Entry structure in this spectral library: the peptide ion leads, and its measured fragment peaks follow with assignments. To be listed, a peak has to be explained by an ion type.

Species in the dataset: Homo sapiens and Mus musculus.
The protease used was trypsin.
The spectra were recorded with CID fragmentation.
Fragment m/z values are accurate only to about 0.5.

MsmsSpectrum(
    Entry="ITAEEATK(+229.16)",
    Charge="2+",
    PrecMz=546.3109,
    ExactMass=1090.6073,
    productMz=[187.15, 197.07, 215.08, 268.08, 376.24, 377.21, 397.28, 415.27, 477.37, 478.24, 489.84, 526.30, 537.27, 597.17, 615.19, 677.43, 678.39, 698.35, 716.38, 806.43, 877.47],
    RelativeIntensity=[3, 2, 3, 7, 76, 4, 3, 20, 89, 5, 12, 8, 100, 13, 23, 31, 4, 24, 9, 12, 20],
    label=["a2", "b2-H2O", "b2", "b3-H2O", "y1", "y1 iso1", "b4-H2O", "b4", "y2", "y2 iso1", "y7^2+", "b5-H2O", "prec-H2O^2+", "b6-H2O", "b6", "y4", "y4 iso1", "b7-H2O", "b7", "y5", "y6"]
)
Match confidence: 0.99

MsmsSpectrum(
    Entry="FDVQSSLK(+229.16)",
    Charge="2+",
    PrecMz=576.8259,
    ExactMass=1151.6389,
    productMz=[263.01, 362.07, 376.21, 387.39, 396.30, 436.74, 445.78, 472.16, 489.34, 567.93, 645.31, 646.22, 663.40, 664.37, 759.30, 773.37, 777.35, 791.40],
    RelativeIntensity=[11, 19, 100, 11, 14, 10, 24, 5, 59, 51, 2, 14, 77, 21, 32, 3, 26, 23],
    label=["b2", "b3", "y1", "y5-H2O^2+", "y5^2+", "y6-H2O^2+", "y6^2+", "b4-H2O", "y2", "prec-H2O^2+", "y4-H2O", "b6-H2O", "y4", "y4 iso1", "b7-H2O", "y5-H2O", "b7", "y5"]
)
Match confidence: 0.99

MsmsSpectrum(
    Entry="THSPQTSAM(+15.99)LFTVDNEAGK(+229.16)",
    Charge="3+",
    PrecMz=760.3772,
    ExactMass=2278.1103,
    productMz=[376.32, 431.94, 433.27, 504.31, 505.28, 535.88, 600.39, 609.18, 615.32, 633.34, 650.82, 659.65, 700.30, 709.24, 739.31, 747.36, 823.74, 862.34, 863.31, 888.55, 915.15, 924.27, 1012.01, 1062.43, 1070.39, 1217.41],
    RelativeIntensity=[10, 6, 77, 100, 23, 6, 11, 10, 9, 16, 14, 13, 34, 9, 12, 15, 10, 44, 8, 81, 36, 51, 6, 7, 6, 9],
    label=["y1", "y6^2+", "y2", "y3", "y3 iso1", "b10^2+", "b11-H2O^2+", "b11^2+", "y4-H2O", "y4", "b12-H2O^2+", "b12^2+", "b13-H2O^2+", "b13^2+", "b7", "y5", "b15^2+", "y6", "y6 iso1", "b16^2+", "b17-H2O^2+", "b17^2+", "y17-H2O^2+", "y8", "b10", "b11"]
)
Match confidence: 0.99

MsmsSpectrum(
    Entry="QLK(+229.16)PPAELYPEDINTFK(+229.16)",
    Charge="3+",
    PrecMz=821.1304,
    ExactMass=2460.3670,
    productMz=[376.31, 523.34, 554.01, 588.10, 597.02, 599.37, 624.32, 635.58, 678.48, 738.34, 739.39, 748.49, 851.38, 862.61, 919.62, 932.17, 966.62, 970.07, 976.55, 1043.64, 1106.73, 1192.61, 1193.67, 1269.76, 1270.65, 1355.83],
    RelativeIntensity=[6, 10, 17, 10, 39, 10, 6, 100, 12, 12, 6, 3, 7, 15, 4, 14, 6, 5, 2, 9, 4, 36, 22, 13, 9, 3],
    label=["y1", "y2", "b8^2+", "y8-H2O^2+ or y8-NH3^2+", "y8^2+", "b3", "y3", "b9^2+", "y9^2+ or b4-H2O", "y4", "y4 iso1", "b11^2+", "y5", "b13^2+", "b14^2+", "y14^2+", "y6", "b15^2+", "b7-NH3", "b16^2+", "b8", "y8", "y8 iso1", "b9", "b9 iso1", "y9"]
)
Match confidence: 0.99